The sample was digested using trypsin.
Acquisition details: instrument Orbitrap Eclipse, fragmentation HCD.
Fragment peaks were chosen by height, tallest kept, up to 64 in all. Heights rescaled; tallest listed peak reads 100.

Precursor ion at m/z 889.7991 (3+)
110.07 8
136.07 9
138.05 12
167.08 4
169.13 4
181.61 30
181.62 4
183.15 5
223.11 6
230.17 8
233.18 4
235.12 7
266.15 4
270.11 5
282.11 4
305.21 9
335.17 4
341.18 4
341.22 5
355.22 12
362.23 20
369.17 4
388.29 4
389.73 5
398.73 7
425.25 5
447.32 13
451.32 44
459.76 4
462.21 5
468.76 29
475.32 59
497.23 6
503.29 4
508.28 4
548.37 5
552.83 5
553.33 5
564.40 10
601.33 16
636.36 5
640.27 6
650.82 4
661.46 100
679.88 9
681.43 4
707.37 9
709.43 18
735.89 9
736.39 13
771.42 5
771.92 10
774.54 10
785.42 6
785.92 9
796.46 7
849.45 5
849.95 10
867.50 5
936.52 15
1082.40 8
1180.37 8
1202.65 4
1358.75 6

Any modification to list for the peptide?
Yes. Reportable: a TMTpro tag on the N-terminus, phosphorylation on S7, phosphorylation on S10 and a TMTpro tag on K19.

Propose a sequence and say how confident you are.
[TMTpro]-GIPHSAS[Phospho]PVS[Phospho]PDGVQIPLK[TMTpro]
Probability: 98%

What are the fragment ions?
661.46 = y3 | 475.32 = b2 | 451.32 = y1 | 468.76 = b7-H3PO4++ | 362.23 = b1 | 709.43 = b4 | 936.52 = b7-H3PO4 | 447.32 = a2 | 355.22 = b4++ | 564.40 = y2 | 774.54 = y4 | 305.21 = intact tag | 110.07 = immonium H | 235.12 = PH internal | 398.73 = b5++ | 796.46 = b5 | 497.23 = PDGVQ internal | 389.73 = b5-H2O++ | 867.50 = b6 | 425.25 = b6-H2O++ | 270.11 = PDG internal | 681.43 = a4 | 369.17 = PDGV internal

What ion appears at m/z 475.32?
m/z 475.32 corresponds to b2, i.e. the first 2 residues (GI), charge 1+.

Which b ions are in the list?
b1, b2, b4, b5 and b6.